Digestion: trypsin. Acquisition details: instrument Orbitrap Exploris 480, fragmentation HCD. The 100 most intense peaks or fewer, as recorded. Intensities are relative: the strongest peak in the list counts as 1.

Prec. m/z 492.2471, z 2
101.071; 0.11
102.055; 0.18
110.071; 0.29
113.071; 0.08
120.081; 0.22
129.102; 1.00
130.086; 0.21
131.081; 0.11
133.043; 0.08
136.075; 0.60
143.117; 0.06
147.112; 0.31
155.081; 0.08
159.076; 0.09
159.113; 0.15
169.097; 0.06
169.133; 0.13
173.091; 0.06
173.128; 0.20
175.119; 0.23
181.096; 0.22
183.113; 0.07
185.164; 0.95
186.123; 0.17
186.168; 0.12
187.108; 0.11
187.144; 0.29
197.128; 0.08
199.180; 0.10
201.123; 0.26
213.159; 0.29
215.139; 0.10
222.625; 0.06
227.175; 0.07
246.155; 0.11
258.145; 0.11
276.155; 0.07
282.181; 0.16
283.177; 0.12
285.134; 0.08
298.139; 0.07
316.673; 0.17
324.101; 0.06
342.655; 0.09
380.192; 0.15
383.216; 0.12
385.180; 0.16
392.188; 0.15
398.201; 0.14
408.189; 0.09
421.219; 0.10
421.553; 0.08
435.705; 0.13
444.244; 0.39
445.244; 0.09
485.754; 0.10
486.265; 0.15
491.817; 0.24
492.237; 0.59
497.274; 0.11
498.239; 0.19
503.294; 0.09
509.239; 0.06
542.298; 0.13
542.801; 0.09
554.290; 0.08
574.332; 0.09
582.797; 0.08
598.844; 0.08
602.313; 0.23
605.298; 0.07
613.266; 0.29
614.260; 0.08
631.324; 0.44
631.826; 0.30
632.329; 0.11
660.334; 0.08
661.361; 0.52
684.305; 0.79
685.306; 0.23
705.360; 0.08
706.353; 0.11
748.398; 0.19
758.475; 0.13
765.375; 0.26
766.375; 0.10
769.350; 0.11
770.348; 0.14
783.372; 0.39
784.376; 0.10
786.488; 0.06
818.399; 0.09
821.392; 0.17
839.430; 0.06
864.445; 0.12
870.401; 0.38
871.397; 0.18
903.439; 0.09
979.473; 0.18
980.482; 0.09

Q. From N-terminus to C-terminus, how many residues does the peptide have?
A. The peptide is 9 residues long.

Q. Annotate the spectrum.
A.
684.305 → y6
783.372 → y7
870.401 → y8
613.266 → y5
110.071 → imm. H
201.123 → b2
175.119 → y1
685.306 → y6 isotope
173.128 → a2
498.239 → y4
871.397 → y8 isotope
282.181 → b3-H2O
392.188 → y7++
435.705 → y8++
383.216 → y3
258.145 → int. SVA
784.376 → y7 isotope
342.655 → y6++
183.113 → b2-H2O

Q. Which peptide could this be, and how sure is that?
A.
1) LSVADDAHR - confident

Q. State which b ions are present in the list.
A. b2.

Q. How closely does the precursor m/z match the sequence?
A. By calculation the m/z is 492.2489, which means an error of -3.6 ppm.

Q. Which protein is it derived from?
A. TonB-dependent receptor (DWZ32_03395, A0A3E4IEM2, Bacteroides intestinalis), residues 934 to 942; number of other genes with the same peptide: 2.